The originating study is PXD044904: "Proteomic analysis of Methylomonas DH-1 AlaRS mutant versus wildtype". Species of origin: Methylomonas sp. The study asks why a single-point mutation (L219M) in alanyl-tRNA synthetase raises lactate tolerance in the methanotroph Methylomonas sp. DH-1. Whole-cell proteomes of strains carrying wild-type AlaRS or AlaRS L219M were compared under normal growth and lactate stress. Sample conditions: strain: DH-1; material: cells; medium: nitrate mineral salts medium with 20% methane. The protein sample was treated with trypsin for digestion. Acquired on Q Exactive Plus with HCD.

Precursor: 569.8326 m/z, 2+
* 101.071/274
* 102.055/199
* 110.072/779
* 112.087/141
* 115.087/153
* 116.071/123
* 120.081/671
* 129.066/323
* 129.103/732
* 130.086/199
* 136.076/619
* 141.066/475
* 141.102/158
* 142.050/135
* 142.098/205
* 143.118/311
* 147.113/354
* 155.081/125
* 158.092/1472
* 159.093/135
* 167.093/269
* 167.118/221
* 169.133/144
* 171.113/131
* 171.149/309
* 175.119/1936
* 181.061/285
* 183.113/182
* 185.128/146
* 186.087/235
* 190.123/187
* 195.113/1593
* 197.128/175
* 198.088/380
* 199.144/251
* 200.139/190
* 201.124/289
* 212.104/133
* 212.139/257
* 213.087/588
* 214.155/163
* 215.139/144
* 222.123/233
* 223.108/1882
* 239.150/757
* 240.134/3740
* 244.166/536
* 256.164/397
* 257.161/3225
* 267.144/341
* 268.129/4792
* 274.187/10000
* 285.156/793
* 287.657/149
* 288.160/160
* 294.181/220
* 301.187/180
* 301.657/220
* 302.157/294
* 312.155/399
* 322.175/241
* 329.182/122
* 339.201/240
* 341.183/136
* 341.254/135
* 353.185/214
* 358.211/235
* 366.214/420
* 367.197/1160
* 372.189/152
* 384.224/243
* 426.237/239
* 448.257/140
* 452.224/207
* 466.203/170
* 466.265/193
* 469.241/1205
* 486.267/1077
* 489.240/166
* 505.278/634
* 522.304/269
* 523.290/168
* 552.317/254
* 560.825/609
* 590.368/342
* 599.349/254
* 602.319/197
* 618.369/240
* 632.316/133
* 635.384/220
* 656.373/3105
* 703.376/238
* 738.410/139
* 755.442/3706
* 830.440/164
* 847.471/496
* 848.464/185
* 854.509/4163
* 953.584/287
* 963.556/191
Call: [Carbamidomethyl]-QVVVGLPDVR
Probability: 25%
Lower-ranked matches: none found
Peak identities:
Q immonium: 101.071
R-NH3 immonium: 112.087
internal GL-CO: 143.118
a1: 158.092
internal GL: 171.113
internal VV-CO: 171.149
y1: 175.119
b1: 186.087
internal VV: 199.144
internal PD: 213.087
internal VVG: 256.164
a2: 257.161
b2-H2O: 267.144
b2-NH3: 268.129
y2: 274.187
b2: 285.156
internal PDV: 312.155
b3-H2O: 366.214
b3-NH3: 367.197
y3-NH3: 372.189
b3: 384.224
b4-NH3: 466.265
y4-NH3: 469.241
y4: 486.267
b5-H2O: 522.304
b5-NH3: 523.290
precursor-H2O++: 560.825
y5: 599.349
b6-H2O: 635.384
y6: 656.373
y7-NH3: 738.410
y7: 755.442
b8-H2O: 847.471
y8: 854.509
y9: 953.584